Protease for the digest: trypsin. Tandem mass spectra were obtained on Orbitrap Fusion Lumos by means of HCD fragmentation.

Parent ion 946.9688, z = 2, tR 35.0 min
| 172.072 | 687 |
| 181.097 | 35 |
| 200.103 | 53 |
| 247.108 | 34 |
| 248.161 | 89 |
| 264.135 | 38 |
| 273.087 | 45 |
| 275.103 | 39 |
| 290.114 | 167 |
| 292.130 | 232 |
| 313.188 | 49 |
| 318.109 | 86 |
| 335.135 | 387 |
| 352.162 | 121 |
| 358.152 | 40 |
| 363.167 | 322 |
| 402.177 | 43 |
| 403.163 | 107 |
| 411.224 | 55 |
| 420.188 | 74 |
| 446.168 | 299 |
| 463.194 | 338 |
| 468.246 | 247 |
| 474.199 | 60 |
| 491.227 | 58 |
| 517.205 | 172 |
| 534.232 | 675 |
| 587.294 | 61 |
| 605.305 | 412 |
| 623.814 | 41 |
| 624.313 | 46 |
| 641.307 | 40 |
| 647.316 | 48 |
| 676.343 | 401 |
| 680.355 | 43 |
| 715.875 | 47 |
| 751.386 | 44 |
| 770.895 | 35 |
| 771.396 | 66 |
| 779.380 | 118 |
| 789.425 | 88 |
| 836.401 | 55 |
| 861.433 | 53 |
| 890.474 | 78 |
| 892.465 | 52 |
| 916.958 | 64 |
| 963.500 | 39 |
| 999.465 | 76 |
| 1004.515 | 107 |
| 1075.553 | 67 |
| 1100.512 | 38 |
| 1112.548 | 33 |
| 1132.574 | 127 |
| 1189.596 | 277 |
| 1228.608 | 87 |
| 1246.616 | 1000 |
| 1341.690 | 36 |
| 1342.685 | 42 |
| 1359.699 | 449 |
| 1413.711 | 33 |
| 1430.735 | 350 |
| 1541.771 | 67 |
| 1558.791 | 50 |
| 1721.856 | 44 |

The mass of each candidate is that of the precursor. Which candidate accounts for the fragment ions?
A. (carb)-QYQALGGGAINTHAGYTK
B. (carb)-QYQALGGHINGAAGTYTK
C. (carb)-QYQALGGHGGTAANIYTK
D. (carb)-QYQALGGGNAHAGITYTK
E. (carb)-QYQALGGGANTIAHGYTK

(carb)-QYQALGGGANTIAHGYTK, listed as E. b and y ion matches: 22 for A, 18 for B, 18 for C, 20 for D and 25 for E.

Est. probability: 90%
Peaks accounted for: 248.161: y2, 411.224: y3, 468.246: y4, 605.305: y5, 676.343: y6, 789.425: y7, 890.474: y8, 1004.515: y9, 1075.553: y10, 1132.574: y11, 1189.596: y12, 1246.616: y13, 623.814: y13++, 1359.699: y14, 680.355: y14++, 1430.735: y15, 715.875: y15++, 1558.791: y16, 1721.856: y17, 861.433: y17++, 172.072: b1, 335.135: b2, 463.194: b3, 534.232: b4, 647.316: b5, 587.294: y5-H2O, 1228.608: y13-H2O, 1341.690: y14-H2O, 1342.685: y14-NH3, 1413.711: y15-NH3, 1541.771: y16-NH3, 770.895: y16-H2O++, 771.396: y16-NH3++, 318.109: b2-NH3, 446.168: b3-NH3, 517.205: b4-NH3, 200.103: int(QA), 264.135: int(YQ-CO), 292.130: int(YQ), 313.188: int(QAL), 358.152: int(HGY), 363.167: int(YQA), 624.313: y13++ iso1